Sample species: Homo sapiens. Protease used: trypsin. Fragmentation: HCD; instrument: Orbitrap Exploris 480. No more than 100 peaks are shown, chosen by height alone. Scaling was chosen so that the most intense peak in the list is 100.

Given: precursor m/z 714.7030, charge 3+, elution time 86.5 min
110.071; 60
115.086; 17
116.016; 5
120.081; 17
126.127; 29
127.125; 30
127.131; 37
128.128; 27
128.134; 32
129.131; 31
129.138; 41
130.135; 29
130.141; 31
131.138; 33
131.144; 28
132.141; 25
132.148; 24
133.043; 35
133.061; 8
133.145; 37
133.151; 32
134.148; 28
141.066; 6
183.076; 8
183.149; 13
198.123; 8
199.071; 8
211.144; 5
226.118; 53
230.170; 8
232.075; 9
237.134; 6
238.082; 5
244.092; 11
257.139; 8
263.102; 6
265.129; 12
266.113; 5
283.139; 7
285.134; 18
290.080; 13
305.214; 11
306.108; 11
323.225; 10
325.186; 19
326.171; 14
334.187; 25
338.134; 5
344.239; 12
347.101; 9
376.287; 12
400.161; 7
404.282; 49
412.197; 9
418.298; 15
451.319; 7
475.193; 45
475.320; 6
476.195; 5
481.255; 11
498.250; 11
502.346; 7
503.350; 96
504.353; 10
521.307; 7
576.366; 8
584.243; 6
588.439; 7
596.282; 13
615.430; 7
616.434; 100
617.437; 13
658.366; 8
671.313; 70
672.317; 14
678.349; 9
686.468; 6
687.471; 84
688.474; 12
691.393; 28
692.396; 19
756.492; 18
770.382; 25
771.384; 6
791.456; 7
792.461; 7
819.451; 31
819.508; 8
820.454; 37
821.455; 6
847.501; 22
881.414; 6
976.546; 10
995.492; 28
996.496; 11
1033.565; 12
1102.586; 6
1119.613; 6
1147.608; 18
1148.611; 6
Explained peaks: y3 (338.134), y4 (475.193), y6 (671.313), y7 (770.382), y9 (995.492), y9²⁺ (498.250), b1 (404.282), b2 (503.350), b3 (616.434), b4 (687.471), b5 (847.501), b6 (976.546), b7 (1033.565), b8 (1147.608), y8-NH3 (881.414), a1 (376.287), a3 (588.439), a5 (819.508), a8 (1119.613), int PQ-CO (198.123), int PQ (226.118), int AC(+57.02) (232.075), int VH (237.134), int HF-CO (257.139), int FD (263.102), int HF (285.134), int C(+57.02)E (290.080), int PQV (325.186), int PVH (334.187), int C(+57.02)EG (347.101), int HFD (400.161), int PVHF (481.255), int PQVPV (521.307), int PVHFD (596.282), int PQVPVH (658.366), immonium H (110.071), immonium F (120.081), immonium C(cam) (133.043), cleaved tag (305.214), tag reporter (126.127), tag reporter (127.125), tag reporter (127.131), tag reporter (128.128), tag reporter (128.134), tag reporter (129.131), tag reporter (129.138), tag reporter (130.135), tag reporter (130.141), tag reporter (131.138), tag reporter (131.144), tag reporter (132.141), tag reporter (132.148), tag reporter (133.145), tag reporter (133.151), tag reporter (134.148), y4 iso1 (476.195), b2 iso1 (504.353), b3 iso1 (617.437), y6 iso1 (672.317), b4 iso1 (688.474), y7 iso1 (771.384), y9 iso1 (996.496), b8 iso1 (1148.611)
Top candidate: (+304.21)-VVIAC(+57.02)EGNPQVPVHFDG
Confidence in the match: 0.99
Formula: C89[13C]7H149N23[15N]2O28S | Calculated mass: 2141.0900 Da | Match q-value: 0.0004 | Source protein: Ribonuclease 4 (RNASE4, P34096) | Position in protein: 131-147 | Order taken from the database: P9-Q10, P12-V13, F15-G17